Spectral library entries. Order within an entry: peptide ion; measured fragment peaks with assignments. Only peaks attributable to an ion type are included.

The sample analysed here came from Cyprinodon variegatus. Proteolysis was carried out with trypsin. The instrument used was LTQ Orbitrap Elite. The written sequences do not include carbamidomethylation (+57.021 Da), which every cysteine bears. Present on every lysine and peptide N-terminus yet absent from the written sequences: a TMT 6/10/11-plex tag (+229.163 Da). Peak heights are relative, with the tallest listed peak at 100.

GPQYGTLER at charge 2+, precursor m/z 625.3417
101.070 = 6% immonium Q; 112.087 = 9% immonium R-NH3; 136.076 = 68% immonium Y; 158.092 = 13% y1-NH3;
175.119 = 100% y1; 230.170 = 87% whole tag; 259.197 = 13% a1; 287.135 = 14% y2-NH3;
287.192 = 30% b1; 304.161 = 9% y2; 389.183 = 9% internal PQY; 400.220 = 7% y3-NH3;
484.307 = 23% a3; 512.302 = 63% b3; 575.315 = 17% y5; 647.370 = 22% a4;
675.367 = 19% b4; 732.387 = 32% b5; 738.379 = 19% y6; 805.440 = 26% a6;
815.425 = 14% b6-H2O; 833.436 = 32% b6; 866.433 = 8% y7; 963.488 = 23% y8;
1249.672 = 91% parent
Confidence: secure, 99%

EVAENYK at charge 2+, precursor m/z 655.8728
136.076 = 14% immonium Y; 230.170 = 100% whole tag; 315.129 = 4% internal AEN; 331.218 = 34% a1;
359.213 = 58% b1; 376.276 = 19% y1; 430.286 = 13% a2; 458.281 = 25% b2;
501.326 = 6% a3; 529.318 = 20% b3; 539.339 = 14% y2; 630.368 = 12% a4;
636.355 = 4% y3-NH3; 653.383 = 15% y3; 658.362 = 29% b4; 744.407 = 7% a5;
764.418 = 3% y4-H2O; 772.403 = 16% b5; 782.424 = 7% y4; 853.460 = 19% y5;
952.527 = 10% y6; 1310.734 = 46% parent
Confidence: secure, 99%

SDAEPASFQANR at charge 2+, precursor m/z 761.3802
102.055 = 8% immonium E; 120.081 = 24% immonium F; 175.119 = 39% y1; 230.170 = 69% whole tag;
238.119 = 8% internal PAS-H2O; 256.130 = 11% internal PAS; 272.135 = 23% y2-NH3; 289.208 = 10% a1;
317.203 = 12% b1; 360.198 = 9% y3; 403.198 = 9% internal PASF; 414.219 = 9% b2-H2O;
432.229 = 67% b2; 503.267 = 20% b3; 602.292 = 11% internal PASFQA; 604.314 = 32% a4;
632.309 = 100% b4; 729.360 = 10% b5; 772.400 = 12% a6; 782.382 = 9% b6-H2O;
800.398 = 28% b6; 859.434 = 11% a7; 869.418 = 12% b7-H2O; 873.418 = 10% y8-NH3;
887.427 = 30% b7; 890.447 = 96% y8; 1001.474 = 8% y9-H2O; 1090.525 = 42% y10
Confidence: secure, 99%

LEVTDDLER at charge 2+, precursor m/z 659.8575
102.055 = 9% immonium E; 112.087 = 10% immonium R-NH3; 158.092 = 15% y1-NH3; 175.119 = 88% y1;
230.170 = 100% whole tag; 287.135 = 19% y2-NH3; 304.161 = 15% y2; 315.259 = 24% a1;
332.110 = 20% internal TDD; 343.255 = 17% b1; 417.246 = 67% y3; 431.177 = 8% internal VTDD;
444.301 = 11% a2; 472.296 = 43% b2; 532.272 = 47% y4; 543.370 = 7% a3;
571.365 = 32% b3; 647.295 = 10% y5; 672.411 = 6% b4; 748.343 = 14% y6;
787.443 = 24% b5; 847.411 = 11% y7; 902.464 = 90% b6; 976.451 = 9% y8;
1318.707 = 49% parent
Confidence: secure, 99%

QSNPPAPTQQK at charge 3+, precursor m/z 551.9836
230.170 = 36% whole tag; 266.150 = 4% internal PPA; 330.234 = 4% a1; 358.229 = 17% b1;
376.276 = 24% y1; 415.751 = 3% y5++; 417.268 = 5% a2; 427.251 = 4% b2-H2O;
487.308 = 6% y2-NH3; 504.334 = 22% y2; 531.309 = 15% a3; 541.292 = 4% b3-H2O;
542.276 = 4% b3-NH3; 559.304 = 100% b3; 615.367 = 11% y3-NH3; 632.391 = 12% y3;
656.357 = 9% b4; 715.424 = 5% y4-H2O; 733.440 = 15% y4; 753.401 = 4% b5;
796.447 = 6% a6; 824.449 = 11% b6; 830.491 = 14% y5; 901.533 = 4% y6
Confidence: secure, 99%